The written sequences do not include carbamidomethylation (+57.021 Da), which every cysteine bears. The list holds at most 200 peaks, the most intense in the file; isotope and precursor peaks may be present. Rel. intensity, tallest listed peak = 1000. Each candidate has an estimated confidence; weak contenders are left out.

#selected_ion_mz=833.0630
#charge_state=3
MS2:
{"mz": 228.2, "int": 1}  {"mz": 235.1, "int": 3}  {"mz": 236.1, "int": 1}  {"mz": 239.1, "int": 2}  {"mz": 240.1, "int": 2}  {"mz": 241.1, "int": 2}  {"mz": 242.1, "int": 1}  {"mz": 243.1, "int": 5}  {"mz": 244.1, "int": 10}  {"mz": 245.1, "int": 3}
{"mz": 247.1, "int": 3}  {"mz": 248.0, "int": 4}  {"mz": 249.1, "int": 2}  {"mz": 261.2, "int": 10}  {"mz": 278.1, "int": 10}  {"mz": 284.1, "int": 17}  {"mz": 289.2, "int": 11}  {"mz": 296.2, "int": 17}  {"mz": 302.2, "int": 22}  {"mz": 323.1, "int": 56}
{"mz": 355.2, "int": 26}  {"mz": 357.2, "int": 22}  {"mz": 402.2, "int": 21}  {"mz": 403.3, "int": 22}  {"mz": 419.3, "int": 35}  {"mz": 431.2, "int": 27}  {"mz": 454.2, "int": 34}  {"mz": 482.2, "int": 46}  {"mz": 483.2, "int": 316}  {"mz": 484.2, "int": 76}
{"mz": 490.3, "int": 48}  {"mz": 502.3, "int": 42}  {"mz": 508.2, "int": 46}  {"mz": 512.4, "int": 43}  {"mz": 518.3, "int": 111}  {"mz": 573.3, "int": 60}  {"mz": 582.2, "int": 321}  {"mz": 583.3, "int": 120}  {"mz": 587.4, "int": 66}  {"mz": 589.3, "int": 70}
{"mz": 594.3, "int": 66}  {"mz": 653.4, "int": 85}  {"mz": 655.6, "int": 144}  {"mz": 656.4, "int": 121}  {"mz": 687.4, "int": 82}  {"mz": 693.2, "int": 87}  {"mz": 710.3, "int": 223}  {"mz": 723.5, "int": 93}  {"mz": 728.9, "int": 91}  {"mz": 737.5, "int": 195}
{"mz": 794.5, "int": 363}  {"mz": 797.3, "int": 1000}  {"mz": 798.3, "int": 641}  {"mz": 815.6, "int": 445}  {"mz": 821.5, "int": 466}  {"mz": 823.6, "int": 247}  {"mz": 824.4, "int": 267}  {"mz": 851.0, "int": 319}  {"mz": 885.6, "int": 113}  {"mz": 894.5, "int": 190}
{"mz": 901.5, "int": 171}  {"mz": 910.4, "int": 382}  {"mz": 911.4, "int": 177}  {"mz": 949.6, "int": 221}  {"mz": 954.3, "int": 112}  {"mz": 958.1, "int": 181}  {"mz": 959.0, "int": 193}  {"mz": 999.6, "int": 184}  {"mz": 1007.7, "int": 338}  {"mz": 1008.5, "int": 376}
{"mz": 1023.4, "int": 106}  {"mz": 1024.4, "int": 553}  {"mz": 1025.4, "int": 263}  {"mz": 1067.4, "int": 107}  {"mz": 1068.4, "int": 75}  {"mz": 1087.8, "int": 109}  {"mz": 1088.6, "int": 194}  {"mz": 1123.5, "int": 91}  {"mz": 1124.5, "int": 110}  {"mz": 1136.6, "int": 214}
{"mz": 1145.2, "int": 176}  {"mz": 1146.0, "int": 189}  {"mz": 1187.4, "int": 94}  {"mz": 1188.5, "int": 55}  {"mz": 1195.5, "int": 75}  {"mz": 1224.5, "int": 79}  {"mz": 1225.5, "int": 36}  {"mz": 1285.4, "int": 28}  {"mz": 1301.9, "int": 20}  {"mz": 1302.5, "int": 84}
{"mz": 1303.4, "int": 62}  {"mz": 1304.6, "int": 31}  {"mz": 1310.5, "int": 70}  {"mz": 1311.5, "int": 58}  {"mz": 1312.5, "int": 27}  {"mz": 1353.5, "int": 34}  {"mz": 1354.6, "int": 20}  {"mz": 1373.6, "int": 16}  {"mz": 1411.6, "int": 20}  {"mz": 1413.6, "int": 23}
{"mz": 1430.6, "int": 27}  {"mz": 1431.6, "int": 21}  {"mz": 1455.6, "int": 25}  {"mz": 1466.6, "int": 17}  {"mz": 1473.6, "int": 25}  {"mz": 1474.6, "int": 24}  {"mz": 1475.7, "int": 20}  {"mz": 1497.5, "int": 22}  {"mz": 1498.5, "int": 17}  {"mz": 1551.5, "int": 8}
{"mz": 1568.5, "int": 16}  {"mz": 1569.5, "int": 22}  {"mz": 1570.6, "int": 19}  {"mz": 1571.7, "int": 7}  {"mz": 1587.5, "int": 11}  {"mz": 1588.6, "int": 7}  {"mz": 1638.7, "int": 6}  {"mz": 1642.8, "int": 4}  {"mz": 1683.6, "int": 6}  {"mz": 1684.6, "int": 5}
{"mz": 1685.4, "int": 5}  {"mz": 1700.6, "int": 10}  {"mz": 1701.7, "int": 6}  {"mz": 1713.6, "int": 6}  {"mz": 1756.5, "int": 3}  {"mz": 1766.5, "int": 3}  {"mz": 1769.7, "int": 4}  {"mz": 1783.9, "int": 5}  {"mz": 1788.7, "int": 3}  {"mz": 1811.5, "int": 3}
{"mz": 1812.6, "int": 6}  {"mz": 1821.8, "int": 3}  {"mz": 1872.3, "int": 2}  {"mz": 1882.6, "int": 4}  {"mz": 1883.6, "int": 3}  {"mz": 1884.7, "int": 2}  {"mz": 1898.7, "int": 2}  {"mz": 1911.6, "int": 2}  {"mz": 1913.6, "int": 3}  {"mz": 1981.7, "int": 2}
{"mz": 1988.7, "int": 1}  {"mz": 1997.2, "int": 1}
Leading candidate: AK[Label:2H(4)]TGGAYGEDLGADYNLSQVCDGK[Label:2H(4)]
Confidence: firm
Monoisotopic mass: 2496.1678 Da; Error: -0.3 ppm; Cleavages seen: 14 of 23; Protein's organism: Homo sapiens
Labelled peaks: 323.1 = y3 | 402.2 = b5-NH3 | 419.3 = b5 | 483.2 = y4 | 484.2 = y4+i | 490.3 = b6 | 582.2 = y5 | 583.3 = y5+i | 589.3 = b13-H2O(2+) | 594.3 = y10(2+) | 653.4 = b7 | 655.6 = b14(2+) | 687.4 = y12(2+) | 693.2 = b8-NH3 or y6-NH3 | 710.3 = y6 or b8 | 737.5 = b15(2+) | 794.5 = b16(2+) | 797.3 = y7 | 798.3 = y7+i | 851.0 = b17(2+) | 885.6 = b18-H2O(2+) or y16-H2O(2+) | 894.5 = y16(2+) or b18(2+) | 910.4 = y8 | 911.4 = y8+i | 949.6 = b19-H2O(2+) | 954.3 = b10 | 1007.7 = b20(2+) | 1024.4 = y9 | 1025.4 = y9+i | 1067.4 = b11 | 1087.8 = b21(2+) or y21-H2O(2+) | 1124.5 = b12 | 1136.6 = b22-H2O(2+) | 1187.4 = y10 | 1188.5 = y10+i | 1195.5 = b13 | 1302.5 = y11 | 1303.4 = y11+i | 1310.5 = b14 | 1311.5 = b14+i | 1373.6 = y12 | 1413.6 = y13-NH3 | 1430.6 = y13 | 1431.6 = y13+i | 1455.6 = b15-H2O | 1473.6 = b15 | 1474.6 = b15+i

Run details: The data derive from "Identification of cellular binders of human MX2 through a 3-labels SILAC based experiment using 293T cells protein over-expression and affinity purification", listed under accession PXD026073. Sample species: Homo sapiens. Conditions of this sample: strain: 293T; material: cell lysate; extract: streptavidin affinity purification. Digested with trypsin. Mass spectrometer used: LTQ Orbitrap Velos. Fragment m/z values are accurate only to about 0.5.